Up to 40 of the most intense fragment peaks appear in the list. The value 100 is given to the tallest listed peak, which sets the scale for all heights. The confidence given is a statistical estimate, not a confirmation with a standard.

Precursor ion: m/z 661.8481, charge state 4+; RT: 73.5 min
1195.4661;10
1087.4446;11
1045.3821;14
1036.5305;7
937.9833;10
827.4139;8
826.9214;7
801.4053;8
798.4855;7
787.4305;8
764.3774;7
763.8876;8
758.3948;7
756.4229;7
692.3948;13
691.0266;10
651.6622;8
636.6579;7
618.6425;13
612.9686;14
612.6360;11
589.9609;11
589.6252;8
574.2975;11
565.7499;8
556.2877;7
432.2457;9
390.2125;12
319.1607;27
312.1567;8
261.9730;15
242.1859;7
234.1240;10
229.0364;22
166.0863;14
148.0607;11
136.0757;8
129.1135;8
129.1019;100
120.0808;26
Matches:
1. KNFPSPVDAAFRQGHNSVFLIKGD (very likely)
Error: +2.8 ppm
Bond coverage: 11 of 23
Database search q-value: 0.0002
From protein: Hemopexin (HPX, P02790)
Location: 91-114
Organism: Homo sapiens
Observed mass: 2643.363 Da
Peak labels:
y3 319.16
y4 432.25
y6 692.39
y17²⁺ 937.98
y19³⁺ 691.03
y22³⁺ 801.41
b3 390.21
b5 574.30
b14²⁺ 758.39
b15²⁺ 826.92
b16³⁺ 589.63
b17³⁺ 618.64
b18³⁺ 651.66
b5-H2O 556.29
internal PVD 312.16
immonium F 120.08
immonium R 129.11
b16³⁺ iso1 589.96

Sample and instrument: In terms of species, the sample is from Homo sapiens. Recorded for this sample: material: frontal cortex; clinical group: Alzheimer's disease. For digestion, Lys-N was used. The spectra come from Orbitrap Eclipse, and fragmentation was by HCD.